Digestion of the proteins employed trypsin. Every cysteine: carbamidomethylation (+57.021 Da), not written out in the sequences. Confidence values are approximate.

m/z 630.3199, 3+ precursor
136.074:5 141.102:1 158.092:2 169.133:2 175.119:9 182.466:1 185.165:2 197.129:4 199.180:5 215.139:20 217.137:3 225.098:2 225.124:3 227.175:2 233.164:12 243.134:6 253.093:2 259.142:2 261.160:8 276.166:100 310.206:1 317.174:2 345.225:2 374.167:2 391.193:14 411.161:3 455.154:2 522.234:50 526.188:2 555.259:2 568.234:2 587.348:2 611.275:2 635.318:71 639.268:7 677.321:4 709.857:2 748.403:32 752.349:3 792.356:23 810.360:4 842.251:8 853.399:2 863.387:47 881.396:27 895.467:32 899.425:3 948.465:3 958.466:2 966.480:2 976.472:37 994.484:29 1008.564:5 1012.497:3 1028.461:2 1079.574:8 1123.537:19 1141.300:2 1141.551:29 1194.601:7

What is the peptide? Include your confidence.
ELIDSHDAIFLLMDTR (confidence 99%)

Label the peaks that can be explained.
y1-NH3 = 158.092 | y1 = 175.119 | internal LI-CO = 199.180 | a2 = 215.139 | internal SH = 225.098 | b2-H2O = 225.124 | internal LI = 227.175 | internal IF-CO = 233.164 | b2 = 243.134 | internal HD = 253.093 | y2-NH3 = 259.142 | internal IF = 261.160 | y2 = 276.166 | y3-NH3 = 374.167 | y3 = 391.193 | internal SHDA = 411.161 | internal DSHD = 455.154 | y4 = 522.234 | y5 = 635.318 | b6-H2O = 677.321 | y12++ = 709.857 | y6 = 748.403 | b7-H2O = 792.356 | b7 = 810.360 | a8 = 853.399 | b8-H2O = 863.387 | b8 = 881.396 | y7 = 895.467 | b9-H2O = 976.472 | b9 = 994.484 | y8 = 1008.564 | b10-H2O = 1123.537 | b10 = 1141.551

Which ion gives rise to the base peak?
The m/z 276.166 peak is y2, meaning the last 2 residues (TR), charge 1+.

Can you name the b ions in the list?
b2, b7, b8, b9 and b10.